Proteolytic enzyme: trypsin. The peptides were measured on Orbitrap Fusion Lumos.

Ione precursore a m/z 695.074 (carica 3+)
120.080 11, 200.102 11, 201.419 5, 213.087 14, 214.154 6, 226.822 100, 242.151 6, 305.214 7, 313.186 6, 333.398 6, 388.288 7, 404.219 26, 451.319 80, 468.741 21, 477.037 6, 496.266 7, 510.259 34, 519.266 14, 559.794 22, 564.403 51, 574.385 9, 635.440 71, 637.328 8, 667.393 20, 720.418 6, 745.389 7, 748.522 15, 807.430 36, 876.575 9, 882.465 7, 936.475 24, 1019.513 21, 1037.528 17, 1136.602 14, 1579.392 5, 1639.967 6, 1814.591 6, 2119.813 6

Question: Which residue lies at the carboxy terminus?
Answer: That is lysine (K).

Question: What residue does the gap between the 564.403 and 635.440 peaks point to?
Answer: The gap amounts to 71.037; the matching residue is alanine (A) at residue mass 71.037.

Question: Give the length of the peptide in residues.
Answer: 15 residues long.

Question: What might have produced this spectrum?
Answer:
* (tmtpro)-ACGTGLETVAQIALK(tmtpro) [near certain]

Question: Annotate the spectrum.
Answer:
* 451.319 = y1
* 564.403 = y2
* 635.440 = y3
* 748.522 = y4
* 876.575 = y5
* 637.328 = b4
* 807.430 = b6
* 936.475 = b7
* 1037.528 = b8
* 1136.602 = b9
* 1019.513 = b8-H2O
* 200.102 = internal AQ
* 214.154 = internal QI-CO
* 242.151 = internal QI
* 313.186 = internal AQI
* 305.214 = whole tag

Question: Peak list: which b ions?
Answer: b4, b6, b7, b8 and b9.

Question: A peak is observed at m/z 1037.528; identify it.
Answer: Ion: b8. m/z: 1037.528. Corresponds to the first 8 residues (ACGTGLET), charge 1+.

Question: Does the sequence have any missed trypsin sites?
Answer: The peptide contains none.

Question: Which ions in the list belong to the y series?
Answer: y1, y2, y3, y4 and y5.